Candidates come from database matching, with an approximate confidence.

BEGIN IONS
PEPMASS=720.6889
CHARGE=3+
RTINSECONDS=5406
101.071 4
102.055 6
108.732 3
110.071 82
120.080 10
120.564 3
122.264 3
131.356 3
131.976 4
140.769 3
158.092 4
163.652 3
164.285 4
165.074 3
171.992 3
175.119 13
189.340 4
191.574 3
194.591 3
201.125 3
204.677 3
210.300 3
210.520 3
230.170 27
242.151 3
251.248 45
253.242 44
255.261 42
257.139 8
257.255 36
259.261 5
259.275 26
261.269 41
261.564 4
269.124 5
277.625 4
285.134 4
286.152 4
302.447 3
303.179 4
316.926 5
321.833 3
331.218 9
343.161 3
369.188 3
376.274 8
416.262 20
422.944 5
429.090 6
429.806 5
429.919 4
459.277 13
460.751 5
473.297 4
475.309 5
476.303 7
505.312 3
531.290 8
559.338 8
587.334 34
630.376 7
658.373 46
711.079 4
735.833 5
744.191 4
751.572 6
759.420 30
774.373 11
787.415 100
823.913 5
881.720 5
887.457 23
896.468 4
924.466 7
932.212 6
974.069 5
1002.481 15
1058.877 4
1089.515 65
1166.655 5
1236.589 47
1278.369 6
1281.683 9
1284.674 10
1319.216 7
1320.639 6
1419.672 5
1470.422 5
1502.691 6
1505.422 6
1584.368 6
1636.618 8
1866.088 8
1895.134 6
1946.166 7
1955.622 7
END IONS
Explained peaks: y1 +R = 175.119; y2 +Q = 303.179; y3 +I = 416.262; y4 +D = 531.290; y6 +NE = 774.373; y7 +L = 887.457; y8 +D = 1002.481; y9 +S = 1089.515; y10 +F = 1236.589; y12 +EH = 1502.691; b1 +(+229.16)-T = 331.218; b2 +Q = 459.277; b3 +Q = 587.334; b4 +A = 658.373; b5 +E = 787.415; b6 +H = 924.466; y1-17 = 158.092; y2-17 = 286.152; y4-18^2+ = 257.139; a3 = 559.338; a4 = 630.376; a5 = 759.420; IQ internal = 242.151; HF internal = 285.134; DLN internal = 343.161; Q immonium = 101.071; E immonium = 102.055; H immonium = 110.071; F immonium = 120.080; cleaved tag = 230.170
Ranked matches:
1) (+229.16)-TQQAEHFSDLNEDIQR (confidence 99%)
Mods: a TMT 6/10/11-plex tag on the N-terminus
Formula: C88[13C]4H143N26[15N]O33
Calculated mass: 2159.0446 Da
Error: +0.1 ppm
Share of listed intensity explained: 54%
Bonds covered: 14 of 15
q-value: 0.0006
Precursor neutral mass: 2159.045 Da

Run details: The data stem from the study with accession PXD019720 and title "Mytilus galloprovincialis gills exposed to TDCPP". The specimen is from Mytilus galloprovincialis. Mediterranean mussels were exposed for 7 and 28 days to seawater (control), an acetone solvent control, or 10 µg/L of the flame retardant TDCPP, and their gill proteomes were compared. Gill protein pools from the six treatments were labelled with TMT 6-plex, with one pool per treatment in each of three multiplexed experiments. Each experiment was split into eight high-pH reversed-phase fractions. The sample: run type: fraction series; material: gills; mixed conditions: control, solvent control (acetone) and TDCPP 10 µg/L at 7 and 28 days; extract: high pH reversed-phase peptide fraction; fraction: fraction 3. Cleaved with trypsin. The experiment used LTQ Orbitrap Elite as its mass spectrometer.